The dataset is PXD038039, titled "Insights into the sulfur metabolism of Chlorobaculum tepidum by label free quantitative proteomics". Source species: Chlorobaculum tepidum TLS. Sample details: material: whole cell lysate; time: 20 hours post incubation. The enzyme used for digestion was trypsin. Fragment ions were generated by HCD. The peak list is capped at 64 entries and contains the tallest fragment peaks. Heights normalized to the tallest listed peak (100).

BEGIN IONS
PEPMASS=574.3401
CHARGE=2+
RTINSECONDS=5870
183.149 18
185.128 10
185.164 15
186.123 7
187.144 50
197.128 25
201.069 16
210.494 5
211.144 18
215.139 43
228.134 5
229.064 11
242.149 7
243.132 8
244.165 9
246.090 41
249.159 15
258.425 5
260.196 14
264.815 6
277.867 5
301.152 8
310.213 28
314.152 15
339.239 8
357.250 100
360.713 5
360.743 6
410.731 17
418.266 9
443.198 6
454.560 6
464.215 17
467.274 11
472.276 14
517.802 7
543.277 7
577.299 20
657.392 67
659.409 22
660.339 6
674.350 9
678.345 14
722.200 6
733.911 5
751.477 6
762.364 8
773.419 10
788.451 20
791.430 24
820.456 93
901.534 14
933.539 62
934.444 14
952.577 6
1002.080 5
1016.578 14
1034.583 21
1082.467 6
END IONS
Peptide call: LTLYGKDPLK (0.99)
PTMs: none
Molecular formula: C54H90N12O15
Monoisotopic mass: 1146.6649 Da
Precursor error: +0.7 ppm
Share of listed intensity explained: 64%
Backbone bonds with an ion: 7 of 9
Observed mass: 1146.666 Da
Cleavage: one end was not made by the enzyme
Residues whose order the peaks leave open: G5-K6, L9-K10
Marked peaks: 260.196 y2 | 357.250 y3 | 472.276 y4 | 657.392 y6 | 820.456 y7 | 410.731 y7++ | 933.539 y8 | 467.274 y8++ | 1034.583 y9 | 517.802 y9++ | 215.139 b2 | 791.430 b7 | 339.239 y3-H2O | 1016.578 y9-H2O | 197.128 b2-H2O | 310.213 b3-H2O | 773.419 b7-H2O | 187.144 a2 | 183.149 internal PL-CO | 186.123 internal GK | 211.144 internal PL | 301.152 internal GKD | 464.215 internal YGKD